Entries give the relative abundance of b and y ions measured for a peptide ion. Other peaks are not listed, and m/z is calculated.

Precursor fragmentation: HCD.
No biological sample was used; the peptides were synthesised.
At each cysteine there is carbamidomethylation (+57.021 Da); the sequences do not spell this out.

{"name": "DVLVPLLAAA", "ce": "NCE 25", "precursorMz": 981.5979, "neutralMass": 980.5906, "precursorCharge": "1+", "mzs": [161.092, 215.103, 232.129, 328.187, 345.213, 427.255, 458.297, 524.308, 555.350, 637.392, 654.419, 750.476, 767.503, 821.513, 892.550], "intensities": [99, 675, 49, 4456, 489, 2522, 56, 395, 10000, 561, 477, 882, 46, 1061, 1274], "ion": ["y2", "b2", "y3", "b3", "y4", "b4", "y5", "b5", "y6", "b6", "y7", "b7", "y8", "b8", "b9"]}

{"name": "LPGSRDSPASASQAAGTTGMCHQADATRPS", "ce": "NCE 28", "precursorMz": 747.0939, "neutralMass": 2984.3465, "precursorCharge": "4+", "mzs": [203.103, 211.144, 268.166, 328.162, 441.227, 484.743, 520.262, 531.289, 563.778, 571.754, 627.807, 646.315, 663.326, 665.785, 698.844, 716.309, 717.353, 758.339, 766.833, 787.350, 795.343, 830.862, 845.411, 866.380, 881.448, 925.744, 928.424, 930.410, 968.480, 973.926, 982.470, 1002.449, 1009.444, 1039.517, 1052.960, 1126.549, 1142.501], "intensities": [627, 728, 376, 446, 596, 1362, 1831, 1923, 2120, 929, 3486, 1553, 3337, 1967, 907, 2174, 1980, 556, 2129, 542, 10000, 8950, 1343, 9033, 1255, 732, 457, 1152, 1085, 1368, 1089, 451, 668, 1727, 503, 1361, 1230], "ion": ["y2", "b2", "b3", "y9+++", "b9++", "b10++", "b11++", "y5", "b12++", "y10++", "b13++", "y6", "b14++", "y12++", "b15++", "y13++", "y7", "y23+++", "y14++", "y24+++", "y15++", "y16++", "y8", "y17++", "b9", "y28+++", "b28+++", "y18++", "b10", "y19++", "y9", "b21++", "y20++", "b11", "y21++", "b12", "y10"]}

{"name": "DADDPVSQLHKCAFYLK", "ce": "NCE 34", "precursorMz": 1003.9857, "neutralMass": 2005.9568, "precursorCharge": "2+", "mzs": [147.113, 187.071, 260.197, 302.098, 417.125, 423.260, 514.178, 570.329, 613.246, 697.866, 700.278, 795.927, 801.396, 853.440, 929.491, 1066.550, 1078.480, 1179.634, 1394.725], "intensities": [6440, 5918, 5688, 5859, 6235, 3958, 3191, 1410, 2013, 3491, 1137, 10000, 4114, 2268, 3635, 6045, 1274, 2759, 2375], "ion": ["y1", "b2", "y2", "b3", "b4", "y3", "b5", "y4", "b6", "y11++", "b7", "y13++", "y6", "y14++", "y7", "y8", "b10", "y9", "y11"]}

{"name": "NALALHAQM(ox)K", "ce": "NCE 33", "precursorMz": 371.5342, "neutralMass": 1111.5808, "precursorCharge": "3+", "mzs": [147.113, 186.087, 294.148, 299.171, 315.655, 372.197, 407.716, 422.207, 464.258, 493.244, 499.776, 630.303, 743.387, 814.424], "intensities": [1775, 1403, 2242, 345, 10000, 3474, 5386, 699, 672, 5278, 129, 3352, 602, 547], "ion": ["y1", "b2", "y2", "b3", "y5++", "y6++", "y7++", "y3", "y8++", "y4", "y9++", "y5", "y6", "y7"]}

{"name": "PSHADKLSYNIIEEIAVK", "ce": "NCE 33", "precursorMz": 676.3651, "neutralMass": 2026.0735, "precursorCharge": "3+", "mzs": [147.113, 185.092, 246.181, 317.218, 322.151, 375.201, 393.188, 401.239, 418.717, 430.302, 500.248, 508.215, 557.270, 559.345, 613.812, 636.310, 670.354, 688.388, 734.875, 749.394, 799.396, 801.472, 836.426, 853.472, 855.938, 891.457, 914.556, 922.002, 965.518, 999.489, 1028.599, 1113.532, 1191.662, 1226.616, 1278.694, 1339.700], "intensities": [3921, 1199, 2764, 3167, 966, 478, 782, 160, 606, 2051, 1288, 1477, 2120, 1876, 2368, 1042, 2063, 6802, 1089, 1158, 2939, 10000, 724, 1141, 240, 193, 3042, 761, 732, 660, 1934, 1000, 605, 660, 1000, 187], "ion": ["y1", "b2", "y2", "y3", "b3", "b7++", "b4", "y7++", "b8++", "y4", "b9++", "b5", "b10++", "y5", "b11++", "b6", "b12++", "y6", "b13++", "b7", "b14++", "y7", "b8", "y15++", "b15++", "b16++", "y8", "y16++", "y17++", "b9", "y9", "b10", "y10", "b11", "y11", "b12"]}